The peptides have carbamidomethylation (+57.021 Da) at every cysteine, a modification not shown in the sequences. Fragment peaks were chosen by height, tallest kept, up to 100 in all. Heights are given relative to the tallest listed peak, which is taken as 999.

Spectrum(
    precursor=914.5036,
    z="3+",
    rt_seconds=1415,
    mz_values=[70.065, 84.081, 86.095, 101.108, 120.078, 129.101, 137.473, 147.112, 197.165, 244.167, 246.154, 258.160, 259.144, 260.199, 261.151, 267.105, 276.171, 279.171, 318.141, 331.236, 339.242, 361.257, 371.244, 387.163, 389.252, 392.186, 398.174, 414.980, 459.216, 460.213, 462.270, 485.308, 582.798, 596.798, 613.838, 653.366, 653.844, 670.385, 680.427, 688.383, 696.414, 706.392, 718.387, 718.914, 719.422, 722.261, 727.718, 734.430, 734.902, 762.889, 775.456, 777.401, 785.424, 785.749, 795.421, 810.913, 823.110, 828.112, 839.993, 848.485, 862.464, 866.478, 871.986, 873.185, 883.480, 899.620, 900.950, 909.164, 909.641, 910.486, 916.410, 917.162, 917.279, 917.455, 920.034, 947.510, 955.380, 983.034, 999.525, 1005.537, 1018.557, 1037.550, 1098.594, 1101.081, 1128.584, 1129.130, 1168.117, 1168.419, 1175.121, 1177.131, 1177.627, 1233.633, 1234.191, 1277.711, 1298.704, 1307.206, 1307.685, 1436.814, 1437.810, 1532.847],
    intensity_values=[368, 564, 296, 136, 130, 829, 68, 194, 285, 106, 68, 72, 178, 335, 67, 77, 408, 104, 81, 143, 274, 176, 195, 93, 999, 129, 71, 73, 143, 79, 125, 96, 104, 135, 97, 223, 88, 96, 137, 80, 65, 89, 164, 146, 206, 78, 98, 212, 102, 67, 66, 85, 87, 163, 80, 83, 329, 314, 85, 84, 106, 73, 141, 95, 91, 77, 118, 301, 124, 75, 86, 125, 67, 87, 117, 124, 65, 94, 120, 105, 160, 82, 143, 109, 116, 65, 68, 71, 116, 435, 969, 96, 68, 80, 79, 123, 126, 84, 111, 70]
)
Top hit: KFLPGYAAGASELPLKVHETAVMALK
P(correct): 99%
Mods: none
Calculated mass: 2740.4986 Da
Intensity explained: 59%
Order not shown by the fragments: G5-Y6, G9-A10, E19-V22
Assigned peaks: b3 = 389.25; y23^2+i = 1177.63; y1-H2O = 129.10; immonium K-NH3 = 84.08; y23^2 = 1177.13; b2 = 276.17; immonium P = 70.07; y2 = 260.20; immonium L/I = 86.10; y13^2+i = 719.42; b3-H2O = 371.24; y1 = 147.11; b2-NH3 = 259.14; a3 = 361.26; y20^2 = 1018.56; y13^2 = 718.91; y10 = 1098.59; y3 = 331.24; b17^2 = 871.99; a1 = 101.11; b12^2 = 596.80; immonium F = 120.08; y4 = 462.27; y18^2 = 947.51; y25^2 = 1307.21; y9 = 999.53; y22^2 = 1128.58; y13+i = 1437.81; y8 = 862.46; y11^2 = 613.84; y12^2 = 670.39; y19^2 = 983.03; y16^2 = 883.48; b6 = 706.39; y15^2 = 839.99; y13 = 1436.81; int(PGY) = 318.14; b6-H2O = 688.38; y25-NH3^2 = 1298.70; int(PGYAA) = 460.21; y17-NH3^2 = 910.49; b2-H2O = 258.16; y23-H2O^2 = 1168.12; y14^2 = 775.46

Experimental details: Cleavage enzyme: trypsin. The fragmentation method was CID.